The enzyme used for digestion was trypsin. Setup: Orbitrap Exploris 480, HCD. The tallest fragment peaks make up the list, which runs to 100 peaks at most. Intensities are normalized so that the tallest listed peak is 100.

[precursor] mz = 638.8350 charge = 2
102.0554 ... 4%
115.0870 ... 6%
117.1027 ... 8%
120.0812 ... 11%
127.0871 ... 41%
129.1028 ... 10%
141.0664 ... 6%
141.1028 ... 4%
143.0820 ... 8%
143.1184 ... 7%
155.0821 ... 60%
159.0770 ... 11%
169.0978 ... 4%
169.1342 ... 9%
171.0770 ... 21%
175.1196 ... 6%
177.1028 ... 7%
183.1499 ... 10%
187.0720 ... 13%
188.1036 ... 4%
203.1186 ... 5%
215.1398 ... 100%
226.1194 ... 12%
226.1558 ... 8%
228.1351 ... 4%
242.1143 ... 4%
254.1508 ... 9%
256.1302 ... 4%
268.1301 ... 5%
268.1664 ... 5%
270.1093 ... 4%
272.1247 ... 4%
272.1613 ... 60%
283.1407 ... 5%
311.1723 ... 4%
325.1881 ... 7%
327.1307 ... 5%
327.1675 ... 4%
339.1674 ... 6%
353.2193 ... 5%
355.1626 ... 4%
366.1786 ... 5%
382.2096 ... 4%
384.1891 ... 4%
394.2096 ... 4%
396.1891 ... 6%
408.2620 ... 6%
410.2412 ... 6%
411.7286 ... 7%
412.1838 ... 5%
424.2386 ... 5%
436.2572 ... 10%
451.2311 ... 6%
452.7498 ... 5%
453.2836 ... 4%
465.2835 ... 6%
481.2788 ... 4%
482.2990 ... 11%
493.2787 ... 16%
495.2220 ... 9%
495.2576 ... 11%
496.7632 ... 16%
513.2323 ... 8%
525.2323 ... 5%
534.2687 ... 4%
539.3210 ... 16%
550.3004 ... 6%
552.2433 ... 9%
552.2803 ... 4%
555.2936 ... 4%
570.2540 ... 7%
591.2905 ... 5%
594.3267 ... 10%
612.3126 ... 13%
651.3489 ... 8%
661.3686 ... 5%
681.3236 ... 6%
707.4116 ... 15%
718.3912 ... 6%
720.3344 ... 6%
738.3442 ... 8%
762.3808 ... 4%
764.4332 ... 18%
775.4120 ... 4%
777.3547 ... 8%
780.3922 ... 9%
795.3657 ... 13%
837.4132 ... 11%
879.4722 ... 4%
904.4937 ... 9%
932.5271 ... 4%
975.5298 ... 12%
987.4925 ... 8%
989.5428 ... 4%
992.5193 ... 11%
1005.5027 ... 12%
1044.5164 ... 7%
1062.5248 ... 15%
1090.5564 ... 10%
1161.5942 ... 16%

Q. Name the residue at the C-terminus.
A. V, that is, valine.

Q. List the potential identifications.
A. GETGPAGPAGPIGPV (confidence 99%)

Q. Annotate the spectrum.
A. imm(E) 102.0554, a2 159.0770, b2 187.0720, y2 215.1398, internal GPA 226.1194, y3-18 254.1508, internal TGP 256.1302, internal GPI 268.1664, b3-18 270.1093, y3 272.1613, internal GPAG 283.1407, internal GPIG 325.1881, b4-18 327.1307, internal TGPA 327.1675, internal PAGPA 394.2096, internal PAGPI 436.2572, internal PAGPAG 451.2311, y5 482.2990, internal PAGPIG 493.2787, b6-18 495.2220, b6 513.2323, y6 539.3210, b7-18 552.2433, b7 570.2540, y8 707.4116, b9-18 720.3344, b9 738.3442, y9 764.4332, b10-18 777.3547, b10 795.3657, y11 932.5271, b12-18 987.4925, y12 989.5428, b12 1005.5027, b13-18 1044.5164, b13 1062.5248

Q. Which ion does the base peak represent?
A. You are looking at y2 at m/z 215.1398, which corresponds to the last 2 residues (PV), charge 1+.